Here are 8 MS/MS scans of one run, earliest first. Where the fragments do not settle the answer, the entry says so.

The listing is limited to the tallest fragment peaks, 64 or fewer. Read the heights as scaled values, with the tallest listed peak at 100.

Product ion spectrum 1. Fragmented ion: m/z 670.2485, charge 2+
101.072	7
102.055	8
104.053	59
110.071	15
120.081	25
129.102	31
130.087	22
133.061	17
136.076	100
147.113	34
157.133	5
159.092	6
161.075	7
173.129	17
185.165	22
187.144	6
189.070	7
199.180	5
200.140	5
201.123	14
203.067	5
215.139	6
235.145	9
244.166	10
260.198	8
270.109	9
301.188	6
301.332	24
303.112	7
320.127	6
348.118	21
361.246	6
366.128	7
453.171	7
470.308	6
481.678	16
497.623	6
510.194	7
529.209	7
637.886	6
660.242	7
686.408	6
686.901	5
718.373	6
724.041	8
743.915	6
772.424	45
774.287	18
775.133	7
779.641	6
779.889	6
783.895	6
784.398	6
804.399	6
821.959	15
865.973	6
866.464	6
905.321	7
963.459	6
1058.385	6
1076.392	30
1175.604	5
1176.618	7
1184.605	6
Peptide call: DPGMGAMGGMGGGMGG
Estimated probability: 90%
Theoretical neutral mass: 1338.4825 Da; Error: -0.0 ppm; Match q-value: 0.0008
What each peak is:
101.072	7	n/a
102.055	8	n/a
104.053	59	imm. M
110.071	15	n/a
120.081	25	n/a
129.102	31	n/a
130.087	22	n/a
133.061	17	y2
136.076	100	n/a
147.113	34	n/a
157.133	5	n/a
159.092	6	n/a
161.075	7	n/a
173.129	17	n/a
185.165	22	n/a
187.144	6	n/a
189.070	7	n/a
199.180	5	n/a
200.140	5	n/a
201.123	14	n/a
203.067	5	n/a
215.139	6	n/a
235.145	9	n/a
244.166	10	n/a
260.198	8	n/a
270.109	9	b3
301.188	6	n/a
301.332	24	n/a
303.112	7	y4-H2O
320.127	6	n/a
348.118	21	n/a
361.246	6	n/a
366.128	7	n/a
453.171	7	n/a
470.308	6	n/a
481.678	16	n/a
497.623	6	n/a
510.194	7	n/a
529.209	7	b6
637.886	6	n/a
660.242	7	b7
686.408	6	n/a
686.901	5	n/a
718.373	6	n/a
724.041	8	n/a
743.915	6	n/a
772.424	45	n/a
774.287	18	b9
775.133	7	n/a
779.641	6	n/a
779.889	6	n/a
783.895	6	n/a
784.398	6	n/a
804.399	6	n/a
821.959	15	n/a
865.973	6	n/a
866.464	6	n/a
905.321	7	b10
963.459	6	n/a
1058.385	6	b13-H2O
1076.392	30	b13
1175.604	5	n/a
1176.618	7	n/a
1184.605	6	n/a

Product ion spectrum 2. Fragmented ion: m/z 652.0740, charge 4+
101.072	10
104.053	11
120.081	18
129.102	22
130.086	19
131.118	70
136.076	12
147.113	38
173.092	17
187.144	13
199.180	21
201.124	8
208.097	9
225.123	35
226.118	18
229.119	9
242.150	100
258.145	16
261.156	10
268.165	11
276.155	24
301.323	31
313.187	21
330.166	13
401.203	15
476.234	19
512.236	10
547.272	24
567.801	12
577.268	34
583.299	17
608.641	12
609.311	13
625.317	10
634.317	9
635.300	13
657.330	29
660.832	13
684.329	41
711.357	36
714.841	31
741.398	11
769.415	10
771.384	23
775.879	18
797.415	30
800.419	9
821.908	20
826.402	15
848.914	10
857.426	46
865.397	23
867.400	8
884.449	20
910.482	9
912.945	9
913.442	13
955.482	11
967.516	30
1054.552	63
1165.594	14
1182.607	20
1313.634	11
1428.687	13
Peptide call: QRPRKGHEENGDAVTEPQVAEEK as its M+1 isotope
Estimated probability: 50%
Runners-up: QRPRKGHEEN(deam)GDAVTEPQVAEEK [10%]; other [40%]
What each peak is for the first candidate:
101.072	10	a1
104.053	11	n/a
120.081	18	n/a
129.102	22	y1-H2O
130.086	19	y1-NH3
131.118	70	n/a
136.076	12	n/a
147.113	38	y1
173.092	17	n/a
187.144	13	n/a
199.180	21	n/a
201.124	8	n/a
208.097	9	n/a
225.123	35	n/a
226.118	18	n/a
229.119	9	n/a
242.150	100	n/a
258.145	16	y2-H2O
261.156	10	n/a
268.165	11	n/a
276.155	24	y2
301.323	31	n/a
313.187	21	n/a
330.166	13	n/a
401.203	15	n/a
476.234	19	y4
512.236	10	n/a
547.272	24	n/a
567.801	12	n/a
577.268	34	n/a
583.299	17	n/a
608.641	12	n/a
609.311	13	n/a
625.317	10	n/a
634.317	9	n/a
635.300	13	n/a
657.330	29	n/a
660.832	13	n/a
684.329	41	n/a
711.357	36	n/a
714.841	31	n/a
741.398	11	n/a
769.415	10	n/a
771.384	23	n/a
775.879	18	n/a
797.415	30	n/a
800.419	9	y7
821.908	20	n/a
826.402	15	n/a
848.914	10	n/a
857.426	46	n/a
865.397	23	n/a
867.400	8	n/a
884.449	20	n/a
910.482	9	n/a
912.945	9	n/a
913.442	13	n/a
955.482	11	n/a
967.516	30	n/a
1054.552	63	n/a
1165.594	14	n/a
1182.607	20	y11-H2O
1313.634	11	n/a
1428.687	13	n/a

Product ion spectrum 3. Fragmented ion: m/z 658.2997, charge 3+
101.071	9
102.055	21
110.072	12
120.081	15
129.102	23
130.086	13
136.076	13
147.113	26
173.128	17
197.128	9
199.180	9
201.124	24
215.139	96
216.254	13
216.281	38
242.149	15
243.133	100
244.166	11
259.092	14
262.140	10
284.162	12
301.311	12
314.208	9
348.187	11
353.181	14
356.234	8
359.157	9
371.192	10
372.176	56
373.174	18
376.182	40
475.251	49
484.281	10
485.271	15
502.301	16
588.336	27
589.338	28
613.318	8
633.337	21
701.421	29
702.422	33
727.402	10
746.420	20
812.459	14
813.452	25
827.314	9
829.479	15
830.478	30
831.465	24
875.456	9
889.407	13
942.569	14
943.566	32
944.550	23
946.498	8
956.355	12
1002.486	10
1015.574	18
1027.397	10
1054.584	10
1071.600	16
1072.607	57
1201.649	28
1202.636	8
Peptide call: NPGVGN(deam)GDDEAAELMQQVK
Estimated probability: 60%
Runners-up: N(deam)PGVGNGDDEAAELMQQVK [20%]; other [20%]
What each peak is for the first candidate:
101.071	9	imm. Q
102.055	21	imm. E
110.072	12	n/a
120.081	15	n/a
129.102	23	y1-H2O
130.086	13	y1-NH3
136.076	13	n/a
147.113	26	y1
173.128	17	n/a
197.128	9	n/a
199.180	9	n/a
201.124	24	n/a
215.139	96	n/a
216.254	13	n/a
216.281	38	n/a
242.149	15	n/a
243.133	100	n/a
244.166	11	n/a
259.092	14	n/a
262.140	10	n/a
284.162	12	n/a
301.311	12	n/a
314.208	9	n/a
348.187	11	n/a
353.181	14	n/a
356.234	8	n/a
359.157	9	n/a
371.192	10	n/a
372.176	56	n/a
373.174	18	n/a
376.182	40	n/a
475.251	49	n/a
484.281	10	n/a
485.271	15	y4-NH3
502.301	16	y4
588.336	27	n/a
589.338	28	n/a
613.318	8	n/a
633.337	21	y5
701.421	29	n/a
702.422	33	n/a
727.402	10	n/a
746.420	20	y6
812.459	14	n/a
813.452	25	n/a
827.314	9	b9
829.479	15	n/a
830.478	30	n/a
831.465	24	n/a
875.456	9	y7
889.407	13	n/a
942.569	14	n/a
943.566	32	n/a
944.550	23	n/a
946.498	8	y8
956.355	12	b10
1002.486	10	n/a
1015.574	18	n/a
1027.397	10	b11
1054.584	10	n/a
1071.600	16	n/a
1072.607	57	n/a
1201.649	28	n/a
1202.636	8	n/a

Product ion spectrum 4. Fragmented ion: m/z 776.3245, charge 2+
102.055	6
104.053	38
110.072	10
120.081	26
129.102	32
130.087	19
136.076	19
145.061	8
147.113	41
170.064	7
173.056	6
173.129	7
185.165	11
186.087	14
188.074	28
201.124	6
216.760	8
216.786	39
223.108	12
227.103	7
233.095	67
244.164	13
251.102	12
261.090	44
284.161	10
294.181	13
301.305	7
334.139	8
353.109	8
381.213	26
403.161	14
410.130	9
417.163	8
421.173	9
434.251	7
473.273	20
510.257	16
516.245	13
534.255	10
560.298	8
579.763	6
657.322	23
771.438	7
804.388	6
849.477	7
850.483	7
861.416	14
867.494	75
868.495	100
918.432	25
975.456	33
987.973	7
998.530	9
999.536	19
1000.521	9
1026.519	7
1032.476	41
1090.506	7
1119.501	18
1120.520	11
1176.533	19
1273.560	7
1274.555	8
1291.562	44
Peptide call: MEN(deam)GSGGGGFFESFK
Estimated probability: 99%
Theoretical neutral mass: 1550.6348 Da; Error: -0.2 ppm; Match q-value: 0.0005
What each peak is:
102.055	6	imm. E
104.053	38	imm. M
110.072	10	n/a
120.081	26	imm. F
129.102	32	y1-H2O
130.087	19	y1-NH3
136.076	19	n/a
145.061	8	int GS
147.113	41	y1
170.064	7	n/a
173.056	6	int N(deam)G
173.129	7	n/a
185.165	11	n/a
186.087	14	n/a
188.074	28	n/a
201.124	6	n/a
216.760	8	n/a
216.786	39	n/a
223.108	12	n/a
227.103	7	n/a
233.095	67	a2
244.164	13	n/a
251.102	12	n/a
261.090	44	b2
284.161	10	n/a
294.181	13	y2
301.305	7	n/a
334.139	8	n/a
353.109	8	n/a
381.213	26	y3
403.161	14	n/a
410.130	9	n/a
417.163	8	n/a
421.173	9	n/a
434.251	7	n/a
473.273	20	n/a
510.257	16	y4
516.245	13	n/a
534.255	10	n/a
560.298	8	n/a
579.763	6	y12-H2O(2+)
657.322	23	y5
771.438	7	n/a
804.388	6	y6
849.477	7	n/a
850.483	7	n/a
861.416	14	y7
867.494	75	n/a
868.495	100	n/a
918.432	25	y8
975.456	33	y9
987.973	7	n/a
998.530	9	n/a
999.536	19	n/a
1000.521	9	n/a
1026.519	7	n/a
1032.476	41	y10
1090.506	7	n/a
1119.501	18	y11
1120.520	11	n/a
1176.533	19	y12
1273.560	7	y13-H2O
1274.555	8	y13-H2O isotope
1291.562	44	y13

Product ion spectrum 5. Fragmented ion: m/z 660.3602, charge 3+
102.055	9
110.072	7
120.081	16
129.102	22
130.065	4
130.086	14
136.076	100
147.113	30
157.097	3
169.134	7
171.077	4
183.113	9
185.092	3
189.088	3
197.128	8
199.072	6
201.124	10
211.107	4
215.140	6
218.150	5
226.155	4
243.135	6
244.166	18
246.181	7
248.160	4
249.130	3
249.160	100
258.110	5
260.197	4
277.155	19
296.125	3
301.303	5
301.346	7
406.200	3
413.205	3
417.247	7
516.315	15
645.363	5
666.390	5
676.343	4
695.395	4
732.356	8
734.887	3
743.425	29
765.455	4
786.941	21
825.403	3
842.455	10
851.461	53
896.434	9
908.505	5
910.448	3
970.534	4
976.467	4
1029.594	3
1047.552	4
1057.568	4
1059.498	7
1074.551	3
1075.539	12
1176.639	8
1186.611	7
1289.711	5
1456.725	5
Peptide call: YIESPVLFLREDVGNVK as its M+1 isotope
Estimated probability: 99%
Theoretical neutral mass: 1977.0571 Da; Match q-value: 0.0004
What each peak is:
102.055	9	imm. E
110.072	7	n/a
120.081	16	imm. F
129.102	22	y1-H2O
130.065	4	n/a
130.086	14	y1-NH3
136.076	100	imm. Y
147.113	30	y1
157.097	3	int VG
169.134	7	int PV-CO
171.077	4	n/a
183.113	9	n/a
185.092	3	int SP
189.088	3	n/a
197.128	8	int PV
199.072	6	n/a
201.124	10	n/a
211.107	4	n/a
215.140	6	int IE-CO
218.150	5	n/a
226.155	4	n/a
243.135	6	int IE
244.166	18	n/a
246.181	7	y2
248.160	4	n/a
249.130	3	n/a
249.160	100	a2
258.110	5	n/a
260.197	4	n/a
277.155	19	b2
296.125	3	n/a
301.303	5	n/a
301.346	7	n/a
406.200	3	b3
413.205	3	int ESPV
417.247	7	y4
516.315	15	y5
645.363	5	y11(2+)
666.390	5	n/a
676.343	4	n/a
695.395	4	n/a
732.356	8	n/a
734.887	3	n/a
743.425	29	y13(2+)
765.455	4	n/a
786.941	21	y14(2+)
825.403	3	n/a
842.455	10	y15-H2O(2+)
851.461	53	y15(2+)
896.434	9	n/a
908.505	5	n/a
910.448	3	n/a
970.534	4	n/a
976.467	4	n/a
1029.594	3	n/a
1047.552	4	n/a
1057.568	4	n/a
1059.498	7	n/a
1074.551	3	n/a
1075.539	12	n/a
1176.639	8	y10
1186.611	7	n/a
1289.711	5	y11
1456.725	5	n/a

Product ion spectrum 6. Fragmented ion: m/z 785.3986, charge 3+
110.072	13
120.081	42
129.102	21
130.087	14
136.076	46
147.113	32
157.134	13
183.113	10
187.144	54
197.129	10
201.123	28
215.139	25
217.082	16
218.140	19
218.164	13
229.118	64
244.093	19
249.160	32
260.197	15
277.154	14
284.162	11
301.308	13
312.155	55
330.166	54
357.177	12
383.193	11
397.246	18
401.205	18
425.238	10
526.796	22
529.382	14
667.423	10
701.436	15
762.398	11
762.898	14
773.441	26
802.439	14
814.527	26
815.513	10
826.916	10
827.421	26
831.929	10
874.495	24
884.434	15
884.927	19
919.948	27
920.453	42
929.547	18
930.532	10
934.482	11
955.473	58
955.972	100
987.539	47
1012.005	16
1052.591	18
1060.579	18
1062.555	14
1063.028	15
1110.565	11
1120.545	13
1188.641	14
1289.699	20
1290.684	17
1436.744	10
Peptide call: IDTIAADESFTQMDLGDRILK as its M+2 isotope
Estimated probability: 99%
Theoretical neutral mass: 2351.1679 Da; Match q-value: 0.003
What each peak is:
110.072	13	n/a
120.081	42	imm. F
129.102	21	y1-H2O
130.087	14	y1-NH3
136.076	46	n/a
147.113	32	y1
157.134	13	n/a
183.113	10	n/a
187.144	54	y3(2+)
197.129	10	int TI-H2O
201.123	28	a2
215.139	25	int TI
217.082	16	int DT
218.140	19	n/a
218.164	13	n/a
229.118	64	b2
244.093	19	n/a
249.160	32	n/a
260.197	15	y2
277.154	14	n/a
284.162	11	n/a
301.308	13	n/a
312.155	55	b3-H2O
330.166	54	b3
357.177	12	n/a
383.193	11	n/a
397.246	18	n/a
401.205	18	int DTIA
425.238	10	b4-H2O
526.796	22	n/a
529.382	14	y4
667.423	10	n/a
701.436	15	y6
762.398	11	y13(2+)
762.898	14	y13(2+) isotope
773.441	26	n/a
802.439	14	n/a
814.527	26	y7
815.513	10	n/a
826.916	10	y14(2+)
827.421	26	y14(2+) isotope
831.929	10	n/a
874.495	24	n/a
884.434	15	y15(2+)
884.927	19	n/a
919.948	27	y16(2+)
920.453	42	y16(2+) isotope
929.547	18	y8
930.532	10	n/a
934.482	11	n/a
955.473	58	y17(2+)
955.972	100	y17(2+) isotope
987.539	47	n/a
1012.005	16	y18(2+)
1052.591	18	n/a
1060.579	18	y9
1062.555	14	y19(2+)
1063.028	15	n/a
1110.565	11	n/a
1120.545	13	n/a
1188.641	14	y10
1289.699	20	y11
1290.684	17	n/a
1436.744	10	y12

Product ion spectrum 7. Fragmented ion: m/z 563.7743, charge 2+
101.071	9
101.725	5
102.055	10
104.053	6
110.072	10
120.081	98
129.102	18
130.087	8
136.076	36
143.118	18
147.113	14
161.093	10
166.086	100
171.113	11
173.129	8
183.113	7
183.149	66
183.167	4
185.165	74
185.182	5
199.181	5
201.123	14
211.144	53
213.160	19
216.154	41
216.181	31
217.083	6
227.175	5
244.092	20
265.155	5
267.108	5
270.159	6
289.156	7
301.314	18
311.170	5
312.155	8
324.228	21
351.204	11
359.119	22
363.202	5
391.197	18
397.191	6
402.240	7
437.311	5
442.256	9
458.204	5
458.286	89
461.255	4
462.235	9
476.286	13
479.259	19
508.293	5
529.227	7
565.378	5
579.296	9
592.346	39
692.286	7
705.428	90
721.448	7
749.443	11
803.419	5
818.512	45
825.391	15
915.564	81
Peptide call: GLYGINEDVF
Estimated probability: 60%
Runners-up: other [40%]
What each peak is:
101.071	9	n/a
101.725	5	n/a
102.055	10	imm. E
104.053	6	n/a
110.072	10	n/a
120.081	98	imm. F
129.102	18	n/a
130.087	8	n/a
136.076	36	imm. Y
143.118	18	a2
147.113	14	n/a
161.093	10	n/a
166.086	100	y1
171.113	11	b2
173.129	8	n/a
183.113	7	n/a
183.149	66	n/a
183.167	4	n/a
185.165	74	n/a
185.182	5	n/a
199.181	5	n/a
201.123	14	n/a
211.144	53	n/a
213.160	19	n/a
216.154	41	n/a
216.181	31	n/a
217.083	6	n/a
227.175	5	n/a
244.092	20	n/a
265.155	5	y2
267.108	5	n/a
270.159	6	n/a
289.156	7	n/a
301.314	18	n/a
311.170	5	n/a
312.155	8	n/a
324.228	21	n/a
351.204	11	n/a
359.119	22	int NED
363.202	5	a4
391.197	18	b4
397.191	6	n/a
402.240	7	n/a
437.311	5	n/a
442.256	9	n/a
458.204	5	n/a
458.286	89	n/a
461.255	4	n/a
462.235	9	n/a
476.286	13	n/a
479.259	19	n/a
508.293	5	n/a
529.227	7	n/a
565.378	5	n/a
579.296	9	n/a
592.346	39	n/a
692.286	7	n/a
705.428	90	n/a
721.448	7	n/a
749.443	11	n/a
803.419	5	n/a
818.512	45	n/a
825.391	15	n/a
915.564	81	n/a

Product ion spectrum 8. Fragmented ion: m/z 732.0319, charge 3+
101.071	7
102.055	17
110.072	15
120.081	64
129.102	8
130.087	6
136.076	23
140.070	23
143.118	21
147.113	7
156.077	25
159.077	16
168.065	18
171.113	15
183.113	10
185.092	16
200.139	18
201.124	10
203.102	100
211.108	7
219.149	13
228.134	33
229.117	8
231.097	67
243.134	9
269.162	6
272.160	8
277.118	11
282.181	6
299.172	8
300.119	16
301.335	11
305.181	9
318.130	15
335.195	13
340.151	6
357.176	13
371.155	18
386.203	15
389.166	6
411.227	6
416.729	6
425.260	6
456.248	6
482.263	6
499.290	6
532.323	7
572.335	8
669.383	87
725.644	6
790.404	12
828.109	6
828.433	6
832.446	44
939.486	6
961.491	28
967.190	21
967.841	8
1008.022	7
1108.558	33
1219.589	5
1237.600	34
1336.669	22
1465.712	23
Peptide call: TESALNIEVEFEYPFRLH
Estimated probability: 99%
Theoretical neutral mass: 2193.0742 Da; Error: -0.2 ppm; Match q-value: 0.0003
What each peak is:
101.071	7	n/a
102.055	17	imm. E
110.072	15	imm. H
120.081	64	imm. F
129.102	8	n/a
130.087	6	n/a
136.076	23	imm. Y
140.070	23	n/a
143.118	21	n/a
147.113	7	n/a
156.077	25	y1
159.077	16	int SA
168.065	18	n/a
171.113	15	n/a
183.113	10	n/a
185.092	16	n/a
200.139	18	int LN-CO
201.124	10	int EV-CO
203.102	100	a2
211.108	7	int EV-H2O
219.149	13	n/a
228.134	33	int LN
229.117	8	int EV
231.097	67	b2
243.134	9	int IE
269.162	6	y2
272.160	8	int SAL
277.118	11	int EF
282.181	6	n/a
299.172	8	int ALN
300.119	16	b3-H2O
301.335	11	n/a
305.181	9	n/a
318.130	15	b3
335.195	13	y5(2+)
340.151	6	n/a
357.176	13	int NIE
371.155	18	b4-H2O
386.203	15	int SALN
389.166	6	b4
411.227	6	n/a
416.729	6	y6(2+)
425.260	6	y3
456.248	6	int NIEV
482.263	6	n/a
499.290	6	n/a
532.323	7	n/a
572.335	8	y4
669.383	87	y5
725.644	6	n/a
790.404	12	n/a
828.109	6	n/a
828.433	6	n/a
832.446	44	y6
939.486	6	b9-H2O
961.491	28	y7
967.190	21	n/a
967.841	8	n/a
1008.022	7	n/a
1108.558	33	y8
1219.589	5	y9-H2O
1237.600	34	y9
1336.669	22	y10
1465.712	23	y11

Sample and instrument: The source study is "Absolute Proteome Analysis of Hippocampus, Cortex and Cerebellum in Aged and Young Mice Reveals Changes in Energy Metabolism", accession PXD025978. Organism(s): Mus musculus. Sample details: strain: C57BL/10J; extract: SDS lysate, MED FASP LysC and trypsin digest. Digestion: trypsin. Precursors were fragmented using HCD; instrument: Q Exactive HF.